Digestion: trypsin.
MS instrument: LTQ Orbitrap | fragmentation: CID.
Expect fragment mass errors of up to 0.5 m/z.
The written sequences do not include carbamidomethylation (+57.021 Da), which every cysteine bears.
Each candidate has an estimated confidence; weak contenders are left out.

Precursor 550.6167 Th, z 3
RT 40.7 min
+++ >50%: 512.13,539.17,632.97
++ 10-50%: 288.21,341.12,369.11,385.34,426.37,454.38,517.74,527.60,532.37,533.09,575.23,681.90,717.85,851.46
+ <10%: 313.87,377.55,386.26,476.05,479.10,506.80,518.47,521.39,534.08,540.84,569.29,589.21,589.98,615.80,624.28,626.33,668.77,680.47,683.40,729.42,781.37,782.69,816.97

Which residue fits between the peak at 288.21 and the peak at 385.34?
The residue mass of proline (P) is 97.05, which matches the gap of 97.13.

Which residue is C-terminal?
Residue: arginine (R).

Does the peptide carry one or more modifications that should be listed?
Yes. Modification list: phosphorylation on S12.

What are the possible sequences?
QSGLSNLVNGKS(+79.97)PIR (99%)

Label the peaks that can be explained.
288.21 -> y2 | 369.11 -> b4-NH3 or y6 2+ | 377.55 -> y7-H3PO4 2+ | 385.34 -> y3 | 426.37 -> y7 2+ | 454.38 -> y4-H3PO4 | 476.05 -> y8 2+ | 532.37 -> y9 2+ | 569.29 -> b6-H2O | 589.21 -> y10 2+ | 632.97 -> y11 2+ or b13-H3PO4 2+ | 681.90 -> b13 2+ | 683.40 -> b7-NH3 | 717.85 -> y13 2+ | 729.42 -> b14-H2O 2+ | 851.46 -> y7

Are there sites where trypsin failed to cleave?
Yes, 1; the enzyme did not cut after K11.

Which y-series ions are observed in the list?
y2, y3, y7, y8, y9, y10 and y13.

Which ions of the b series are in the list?
b13.

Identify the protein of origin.
E3 ubiquitin-protein ligase TRIM33 (Trim33, Q99PP7), residues 866 to 880.